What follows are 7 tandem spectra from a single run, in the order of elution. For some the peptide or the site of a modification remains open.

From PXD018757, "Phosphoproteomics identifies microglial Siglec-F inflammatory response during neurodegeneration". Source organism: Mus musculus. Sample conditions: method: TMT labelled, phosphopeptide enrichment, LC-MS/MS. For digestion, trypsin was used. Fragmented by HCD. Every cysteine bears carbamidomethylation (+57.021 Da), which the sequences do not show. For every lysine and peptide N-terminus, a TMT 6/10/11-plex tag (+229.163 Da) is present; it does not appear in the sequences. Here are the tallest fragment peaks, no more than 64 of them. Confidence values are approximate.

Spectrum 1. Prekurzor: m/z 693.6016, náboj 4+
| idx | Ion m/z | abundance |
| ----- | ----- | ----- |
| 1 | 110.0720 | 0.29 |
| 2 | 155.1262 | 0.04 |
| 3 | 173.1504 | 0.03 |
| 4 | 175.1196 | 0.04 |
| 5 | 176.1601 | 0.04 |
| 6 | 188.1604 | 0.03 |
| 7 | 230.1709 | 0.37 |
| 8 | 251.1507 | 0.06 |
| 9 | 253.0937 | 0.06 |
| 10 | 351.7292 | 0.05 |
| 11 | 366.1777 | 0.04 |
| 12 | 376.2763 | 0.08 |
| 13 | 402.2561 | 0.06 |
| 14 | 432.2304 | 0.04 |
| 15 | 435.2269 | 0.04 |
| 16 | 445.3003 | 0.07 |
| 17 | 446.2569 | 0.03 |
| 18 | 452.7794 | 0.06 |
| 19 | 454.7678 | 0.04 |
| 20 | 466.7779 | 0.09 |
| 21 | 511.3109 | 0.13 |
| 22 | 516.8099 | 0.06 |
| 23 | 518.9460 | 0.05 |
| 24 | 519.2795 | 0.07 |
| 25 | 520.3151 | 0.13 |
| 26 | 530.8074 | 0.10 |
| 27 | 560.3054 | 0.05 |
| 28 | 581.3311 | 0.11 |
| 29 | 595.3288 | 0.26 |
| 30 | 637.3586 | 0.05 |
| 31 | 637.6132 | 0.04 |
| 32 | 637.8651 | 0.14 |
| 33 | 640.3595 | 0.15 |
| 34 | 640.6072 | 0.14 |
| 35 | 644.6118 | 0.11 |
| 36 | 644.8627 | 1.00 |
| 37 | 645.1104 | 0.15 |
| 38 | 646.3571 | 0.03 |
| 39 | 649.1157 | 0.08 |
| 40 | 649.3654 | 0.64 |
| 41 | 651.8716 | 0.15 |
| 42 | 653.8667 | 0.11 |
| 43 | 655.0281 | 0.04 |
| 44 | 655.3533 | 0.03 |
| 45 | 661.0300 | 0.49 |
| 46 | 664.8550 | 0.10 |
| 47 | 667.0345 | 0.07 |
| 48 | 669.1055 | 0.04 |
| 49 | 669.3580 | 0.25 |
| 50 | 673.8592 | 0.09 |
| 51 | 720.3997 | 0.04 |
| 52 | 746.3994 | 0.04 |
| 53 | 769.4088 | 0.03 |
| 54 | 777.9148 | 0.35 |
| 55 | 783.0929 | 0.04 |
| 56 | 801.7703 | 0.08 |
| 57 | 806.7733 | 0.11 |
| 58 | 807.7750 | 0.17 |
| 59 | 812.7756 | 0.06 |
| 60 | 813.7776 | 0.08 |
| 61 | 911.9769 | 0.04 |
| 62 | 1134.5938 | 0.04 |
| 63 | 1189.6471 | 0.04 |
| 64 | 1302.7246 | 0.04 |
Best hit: SKEEQELHDIHS[Phospho]TRS[Phospho]K
Confidence in the match: likely
Lower-ranked matches: SKEEQELHDIHS[Phospho]T[Phospho]RSK, long shot; SKEEQELHDIHST[Phospho]RS[Phospho]K, long shot
Fragment matches (first sequence): 110.0720 = Imm-H; 230.1709 = whole tag; 351.7292 = y4-98(2+); 366.1777 = internal LHD; 376.2763 = y1; 402.2561 = b3(2+); 435.2269 = y5-98(2+); 445.3003 = y2-98; 466.7779 = b4(2+); 518.9460 = b9(3+); 519.2795 = b9(3+) iso1; 530.8074 = b5(2+); 595.3288 = b6(2+); 651.8716 = b7(2+); 669.1055 = precursor-98(4+); 720.3997 = b8(2+); 777.9148 = b9(2+); 1189.6471 = b6; 1302.7246 = b7

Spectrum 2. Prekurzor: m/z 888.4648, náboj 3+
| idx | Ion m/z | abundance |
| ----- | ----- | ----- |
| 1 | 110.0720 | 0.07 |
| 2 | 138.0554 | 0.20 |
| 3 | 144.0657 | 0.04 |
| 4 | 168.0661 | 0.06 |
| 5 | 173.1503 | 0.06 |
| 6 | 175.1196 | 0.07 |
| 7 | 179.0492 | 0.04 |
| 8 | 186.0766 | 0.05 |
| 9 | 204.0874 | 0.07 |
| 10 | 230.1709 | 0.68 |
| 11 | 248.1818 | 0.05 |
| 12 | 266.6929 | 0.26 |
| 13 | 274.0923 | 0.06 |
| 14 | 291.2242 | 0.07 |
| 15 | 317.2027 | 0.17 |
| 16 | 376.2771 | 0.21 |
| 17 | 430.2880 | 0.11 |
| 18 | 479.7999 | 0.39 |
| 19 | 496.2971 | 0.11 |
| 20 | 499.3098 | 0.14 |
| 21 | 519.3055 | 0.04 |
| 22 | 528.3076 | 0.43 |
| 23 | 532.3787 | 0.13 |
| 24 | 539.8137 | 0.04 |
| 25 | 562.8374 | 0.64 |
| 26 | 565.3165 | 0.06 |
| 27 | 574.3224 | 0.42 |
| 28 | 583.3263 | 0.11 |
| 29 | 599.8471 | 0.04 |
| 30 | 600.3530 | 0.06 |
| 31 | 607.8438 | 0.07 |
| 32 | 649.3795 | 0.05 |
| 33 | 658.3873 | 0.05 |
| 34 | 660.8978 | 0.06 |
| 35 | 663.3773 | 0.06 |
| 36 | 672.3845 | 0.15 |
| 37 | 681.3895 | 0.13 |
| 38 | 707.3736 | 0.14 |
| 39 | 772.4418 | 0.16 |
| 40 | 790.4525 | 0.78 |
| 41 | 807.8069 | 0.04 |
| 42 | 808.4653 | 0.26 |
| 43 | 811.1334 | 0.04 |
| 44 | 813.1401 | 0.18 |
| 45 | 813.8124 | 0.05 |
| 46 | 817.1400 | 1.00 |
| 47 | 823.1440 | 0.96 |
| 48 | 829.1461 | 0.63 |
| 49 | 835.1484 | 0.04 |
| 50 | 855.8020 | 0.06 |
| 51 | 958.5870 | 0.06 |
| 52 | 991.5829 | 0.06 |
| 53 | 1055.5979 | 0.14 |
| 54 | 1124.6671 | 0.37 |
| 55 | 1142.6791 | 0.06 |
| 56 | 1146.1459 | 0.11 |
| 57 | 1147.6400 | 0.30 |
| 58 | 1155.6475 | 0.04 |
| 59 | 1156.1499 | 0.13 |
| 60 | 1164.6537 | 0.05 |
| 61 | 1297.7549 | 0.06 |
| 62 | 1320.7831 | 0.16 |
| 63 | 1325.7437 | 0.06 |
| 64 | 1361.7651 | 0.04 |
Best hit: TSSKESS[Phospho]PVPS[Phospho]PTLDRK
Confidence in the match: very likely
Fragment matches: 230.1709 = whole tag; 266.6929 = y2(2+); 376.2771 = y1; 479.7999 = y6(2+); 496.2971 = b5(2+); 532.3787 = y2; 539.8137 = b6(2+); 562.8374 = y8-98(2+); 574.3224 = b7-98(2+); 583.3263 = internal PTLDR; 660.8978 = y10-98(2+); 672.3845 = b9-98(2+); 855.8020 = precursor-98(3+); 958.5870 = y6; 991.5829 = b5; 1124.6671 = y8-98; 1147.6400 = b7-98; 1320.7831 = y10-98

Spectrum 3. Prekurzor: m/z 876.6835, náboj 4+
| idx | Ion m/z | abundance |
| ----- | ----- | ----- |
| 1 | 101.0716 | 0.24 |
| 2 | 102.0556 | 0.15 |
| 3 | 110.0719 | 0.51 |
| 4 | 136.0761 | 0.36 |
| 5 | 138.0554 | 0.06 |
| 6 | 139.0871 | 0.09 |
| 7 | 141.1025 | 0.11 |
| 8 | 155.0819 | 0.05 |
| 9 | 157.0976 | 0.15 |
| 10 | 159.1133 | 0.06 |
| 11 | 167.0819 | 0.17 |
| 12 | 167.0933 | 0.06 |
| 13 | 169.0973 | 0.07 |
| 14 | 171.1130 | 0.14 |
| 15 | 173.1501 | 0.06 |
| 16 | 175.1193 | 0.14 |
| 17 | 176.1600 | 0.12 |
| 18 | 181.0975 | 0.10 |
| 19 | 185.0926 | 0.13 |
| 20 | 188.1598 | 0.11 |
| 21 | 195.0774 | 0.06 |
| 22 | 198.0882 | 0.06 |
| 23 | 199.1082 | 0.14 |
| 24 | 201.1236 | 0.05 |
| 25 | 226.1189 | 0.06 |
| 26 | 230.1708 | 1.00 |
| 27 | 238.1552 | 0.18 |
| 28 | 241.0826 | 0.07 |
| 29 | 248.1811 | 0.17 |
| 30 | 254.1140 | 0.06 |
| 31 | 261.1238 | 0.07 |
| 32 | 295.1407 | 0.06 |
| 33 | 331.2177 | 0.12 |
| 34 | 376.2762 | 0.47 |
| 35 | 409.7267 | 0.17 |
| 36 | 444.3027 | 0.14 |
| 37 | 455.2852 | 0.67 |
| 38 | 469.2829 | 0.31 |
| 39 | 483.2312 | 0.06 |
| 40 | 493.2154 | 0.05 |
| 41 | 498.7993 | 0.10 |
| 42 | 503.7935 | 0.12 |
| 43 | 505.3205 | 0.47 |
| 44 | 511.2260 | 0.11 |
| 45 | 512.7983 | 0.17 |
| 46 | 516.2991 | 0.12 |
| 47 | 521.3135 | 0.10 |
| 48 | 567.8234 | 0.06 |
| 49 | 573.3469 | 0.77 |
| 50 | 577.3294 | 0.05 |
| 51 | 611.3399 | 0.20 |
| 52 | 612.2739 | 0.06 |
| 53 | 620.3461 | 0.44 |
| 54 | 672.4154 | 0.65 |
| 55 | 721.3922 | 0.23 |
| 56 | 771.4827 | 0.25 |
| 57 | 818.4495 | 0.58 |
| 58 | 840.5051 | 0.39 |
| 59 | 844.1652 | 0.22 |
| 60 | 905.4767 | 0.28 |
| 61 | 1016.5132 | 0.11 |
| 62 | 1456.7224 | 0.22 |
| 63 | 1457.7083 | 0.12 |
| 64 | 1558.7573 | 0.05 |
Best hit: TLEVVS[Phospho]PSQSVTGSAGHTPYYQSPTDEK
Confidence in the match: very likely
Fragment matches: 101.0716 = Imm-Q; 102.0556 = Imm-E; 110.0719 = Imm-H; 136.0761 = Imm-Y; 157.0976 = internal PS-28; 167.0819 = internal PS-18; 171.1130 = internal TP-28; 181.0975 = internal TP-18; 185.0926 = internal PS; 199.1082 = internal TP; 201.1236 = internal VT; 230.1708 = whole tag; 261.1238 = internal PY; 331.2177 = b1; 376.2762 = y1; 409.7267 = y5(2+); 444.3027 = b2; 505.3205 = y2; 573.3469 = b3; 620.3461 = y3; 672.4154 = b4; 721.3922 = y4; 771.4827 = b5; 818.4495 = y5; 840.5051 = b6-98; 905.4767 = y6; 1016.5132 = y7-17; 1456.7224 = y10

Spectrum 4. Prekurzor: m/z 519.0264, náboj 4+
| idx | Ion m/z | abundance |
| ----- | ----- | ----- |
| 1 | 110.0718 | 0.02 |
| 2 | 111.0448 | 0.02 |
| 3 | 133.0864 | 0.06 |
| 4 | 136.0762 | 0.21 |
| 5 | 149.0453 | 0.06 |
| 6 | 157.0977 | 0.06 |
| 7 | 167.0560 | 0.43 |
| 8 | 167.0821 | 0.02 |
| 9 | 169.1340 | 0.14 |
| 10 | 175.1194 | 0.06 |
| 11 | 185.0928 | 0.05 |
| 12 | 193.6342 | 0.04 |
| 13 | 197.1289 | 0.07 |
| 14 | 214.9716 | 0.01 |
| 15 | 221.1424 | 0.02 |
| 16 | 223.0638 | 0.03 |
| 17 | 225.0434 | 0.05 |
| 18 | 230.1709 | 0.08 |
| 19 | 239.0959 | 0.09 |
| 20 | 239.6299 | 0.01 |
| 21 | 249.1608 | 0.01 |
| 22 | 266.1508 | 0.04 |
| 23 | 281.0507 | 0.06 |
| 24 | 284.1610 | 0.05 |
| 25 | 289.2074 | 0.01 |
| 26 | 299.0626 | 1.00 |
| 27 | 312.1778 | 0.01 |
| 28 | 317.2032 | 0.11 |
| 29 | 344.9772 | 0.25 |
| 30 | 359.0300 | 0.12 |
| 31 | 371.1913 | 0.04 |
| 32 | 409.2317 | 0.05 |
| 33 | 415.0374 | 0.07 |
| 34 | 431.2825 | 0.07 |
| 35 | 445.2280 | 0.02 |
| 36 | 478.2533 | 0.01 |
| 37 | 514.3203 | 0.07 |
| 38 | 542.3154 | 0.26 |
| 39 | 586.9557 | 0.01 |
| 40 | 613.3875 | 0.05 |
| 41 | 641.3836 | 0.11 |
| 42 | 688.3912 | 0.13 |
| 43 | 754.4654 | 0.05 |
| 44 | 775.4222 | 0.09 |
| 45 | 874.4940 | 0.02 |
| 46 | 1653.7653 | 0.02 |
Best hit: SPQVLYSPVSPLS[Phospho]PHR
Confidence in the match: near certain
Fragment matches: 110.0718 = Imm-H; 136.0762 = Imm-Y; 175.1194 = y1; 230.1709 = whole tag; 239.6299 = y4-98(2+); 266.1508 = internal SPV-18; 284.1610 = internal SPV; 289.2074 = a1; 312.1778 = y2; 317.2032 = b1; 371.1913 = internal SPVS; 409.2317 = y3; 478.2533 = y4-98; 514.3203 = a3; 542.3154 = b3; 613.3875 = a4; 641.3836 = b4; 688.3912 = y6-98; 754.4654 = b5; 775.4222 = y7-98; 874.4940 = y8-98

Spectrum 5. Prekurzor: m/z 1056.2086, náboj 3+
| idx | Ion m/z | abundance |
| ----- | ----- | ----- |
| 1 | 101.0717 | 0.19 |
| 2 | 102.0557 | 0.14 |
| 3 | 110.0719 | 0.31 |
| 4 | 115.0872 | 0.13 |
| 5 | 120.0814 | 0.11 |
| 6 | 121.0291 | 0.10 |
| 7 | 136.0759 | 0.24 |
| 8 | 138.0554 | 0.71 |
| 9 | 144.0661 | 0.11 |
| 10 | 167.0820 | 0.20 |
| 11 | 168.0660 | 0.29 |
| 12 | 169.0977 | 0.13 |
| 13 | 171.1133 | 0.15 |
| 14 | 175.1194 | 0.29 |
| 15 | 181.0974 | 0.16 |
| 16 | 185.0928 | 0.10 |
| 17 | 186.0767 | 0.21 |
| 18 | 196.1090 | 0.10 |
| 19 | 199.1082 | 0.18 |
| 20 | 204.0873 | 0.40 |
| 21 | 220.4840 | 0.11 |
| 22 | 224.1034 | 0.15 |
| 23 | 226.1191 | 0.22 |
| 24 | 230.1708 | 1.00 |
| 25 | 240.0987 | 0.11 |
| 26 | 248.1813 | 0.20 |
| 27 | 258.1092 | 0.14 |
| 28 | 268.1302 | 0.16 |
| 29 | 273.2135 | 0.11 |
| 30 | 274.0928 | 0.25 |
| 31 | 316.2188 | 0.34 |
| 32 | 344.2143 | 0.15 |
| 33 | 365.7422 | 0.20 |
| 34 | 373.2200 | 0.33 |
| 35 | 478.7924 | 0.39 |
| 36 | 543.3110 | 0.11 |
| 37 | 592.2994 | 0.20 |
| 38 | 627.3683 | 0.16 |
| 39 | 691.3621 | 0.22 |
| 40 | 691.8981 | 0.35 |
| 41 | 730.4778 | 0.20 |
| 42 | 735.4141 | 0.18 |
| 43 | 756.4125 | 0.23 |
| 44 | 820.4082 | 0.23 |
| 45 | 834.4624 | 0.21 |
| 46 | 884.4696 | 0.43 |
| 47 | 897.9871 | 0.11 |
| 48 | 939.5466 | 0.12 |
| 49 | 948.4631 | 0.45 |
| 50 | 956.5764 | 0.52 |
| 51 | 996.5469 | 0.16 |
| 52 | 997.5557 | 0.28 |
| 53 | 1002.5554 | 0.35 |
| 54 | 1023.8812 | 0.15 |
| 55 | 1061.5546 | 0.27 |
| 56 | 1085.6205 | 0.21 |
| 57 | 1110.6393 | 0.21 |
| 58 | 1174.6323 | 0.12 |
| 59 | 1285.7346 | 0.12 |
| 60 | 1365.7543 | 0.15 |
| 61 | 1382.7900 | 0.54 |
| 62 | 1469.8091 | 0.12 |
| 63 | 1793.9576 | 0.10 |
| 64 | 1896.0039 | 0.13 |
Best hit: NM[Oxidation]TVEQLLTGS[Phospho]PTSPTVEPEKPTR
Confidence in the match: very likely
Lower-ranked matches: NM[Oxidation]TVEQLLT[Phospho]GSPTSPTVEPEKPTR, long shot
Fragment matches (first sequence): 101.0717 = Imm-Q; 102.0557 = Imm-E; 167.0820 = internal SP-18; 171.1133 = internal PT-28; 175.1194 = y1; 181.0974 = internal PT-18; 185.0928 = internal SP; 199.1082 = internal PT; 230.1708 = whole tag; 240.0987 = internal EQ-18; 258.1092 = internal EQ; 316.2188 = a1; 344.2143 = b1; 365.7422 = y4(2+); 373.2200 = y3; 478.7924 = y6(2+); 543.3110 = y7(2+); 592.2994 = b3; 627.3683 = b4-64; 691.3621 = b4; 691.8981 = y10(2+); 730.4778 = y4; 735.4141 = y11(2+); 756.4125 = b5-64; 820.4082 = b5; 834.4624 = y13(2+); 884.4696 = b6-64; 939.5466 = y6-17; 948.4631 = b6; 956.5764 = y6; 997.5557 = b7-64; 1061.5546 = b7; 1085.6205 = y7; 1110.6393 = b8-64; 1174.6323 = b8; 1285.7346 = y9; 1365.7543 = y10-17; 1382.7900 = y10; 1469.8091 = y11; 1793.9576 = y15-98

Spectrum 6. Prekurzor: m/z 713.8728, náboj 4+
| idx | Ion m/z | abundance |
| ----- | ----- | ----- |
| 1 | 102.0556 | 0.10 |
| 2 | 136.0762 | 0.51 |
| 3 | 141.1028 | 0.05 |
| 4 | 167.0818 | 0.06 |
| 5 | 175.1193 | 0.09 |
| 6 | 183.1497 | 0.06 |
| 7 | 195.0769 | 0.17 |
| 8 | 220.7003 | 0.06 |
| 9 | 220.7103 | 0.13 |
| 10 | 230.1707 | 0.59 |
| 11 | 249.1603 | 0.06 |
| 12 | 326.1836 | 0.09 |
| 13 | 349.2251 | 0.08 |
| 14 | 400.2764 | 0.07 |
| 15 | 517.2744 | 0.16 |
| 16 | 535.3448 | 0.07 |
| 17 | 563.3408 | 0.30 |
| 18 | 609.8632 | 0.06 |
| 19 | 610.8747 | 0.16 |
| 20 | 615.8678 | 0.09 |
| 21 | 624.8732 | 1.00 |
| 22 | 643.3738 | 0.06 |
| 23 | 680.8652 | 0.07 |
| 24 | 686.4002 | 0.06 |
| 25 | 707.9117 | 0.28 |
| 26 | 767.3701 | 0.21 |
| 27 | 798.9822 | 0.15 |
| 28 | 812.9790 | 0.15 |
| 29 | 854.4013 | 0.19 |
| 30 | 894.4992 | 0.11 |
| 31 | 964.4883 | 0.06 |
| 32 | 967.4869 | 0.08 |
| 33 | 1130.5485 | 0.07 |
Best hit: GLYPGSSKPS[Phospho]PIYISSYSSPAR
Confidence in the match: likely
Lower-ranked matches: GLYPGS[Phospho]SKPSPIYISSYSSPAR, long shot; GLYPGSS[Phospho]KPSPIYISSYSSPAR, long shot
Fragment matches (first sequence): 136.0762 = Imm-Y; 175.1193 = y1; 230.1707 = whole tag; 326.1836 = y3-17; 400.2764 = b2; 517.2744 = y5; 535.3448 = a3; 563.3408 = b3; 615.8678 = b8-18(2+); 624.8732 = b8(2+); 686.4002 = internal PGSSK; 707.9117 = b10-98(2+); 767.3701 = y7; 812.9790 = b12-98(2+); 854.4013 = y8; 967.4869 = y9; 1130.5485 = y10

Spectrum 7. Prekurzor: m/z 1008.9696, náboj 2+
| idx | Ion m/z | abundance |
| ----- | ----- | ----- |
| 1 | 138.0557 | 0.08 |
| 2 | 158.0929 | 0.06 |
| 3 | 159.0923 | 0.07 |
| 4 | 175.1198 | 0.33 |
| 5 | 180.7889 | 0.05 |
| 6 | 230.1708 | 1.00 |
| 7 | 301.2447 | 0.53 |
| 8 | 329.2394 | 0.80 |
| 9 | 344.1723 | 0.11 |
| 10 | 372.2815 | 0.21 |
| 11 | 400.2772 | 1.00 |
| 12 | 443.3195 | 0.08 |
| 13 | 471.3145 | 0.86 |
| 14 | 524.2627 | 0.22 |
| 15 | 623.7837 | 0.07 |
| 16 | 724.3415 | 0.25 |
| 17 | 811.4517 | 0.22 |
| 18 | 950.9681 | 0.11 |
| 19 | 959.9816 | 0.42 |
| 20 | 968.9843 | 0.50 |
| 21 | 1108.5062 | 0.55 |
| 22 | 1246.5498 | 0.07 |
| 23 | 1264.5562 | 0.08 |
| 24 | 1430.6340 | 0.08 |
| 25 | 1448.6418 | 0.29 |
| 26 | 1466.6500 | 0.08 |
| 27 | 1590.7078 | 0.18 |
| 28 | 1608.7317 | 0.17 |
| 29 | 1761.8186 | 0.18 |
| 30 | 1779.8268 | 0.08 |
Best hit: VAAPSSS[Phospho]PSAEAEYWR
Confidence in the match: likely
Lower-ranked matches: VAAPSS[Phospho]SPSAEAEYWR, long shot; VAAPS[Phospho]SSPSAEAEYWR, long shot
Fragment matches (first sequence): 158.0929 = y1-17; 159.0923 = Imm-W; 175.1198 = y1; 230.1708 = whole tag; 301.2447 = a1; 329.2394 = b1; 344.1723 = y2-17; 372.2815 = a2; 400.2772 = b2; 443.3195 = a3; 471.3145 = b3; 524.2627 = y3; 724.3415 = y5; 811.4517 = b7-98; 959.9816 = precursor-98(2+); 1108.5062 = y9; 1264.5562 = y11-98; 1448.6418 = y13-98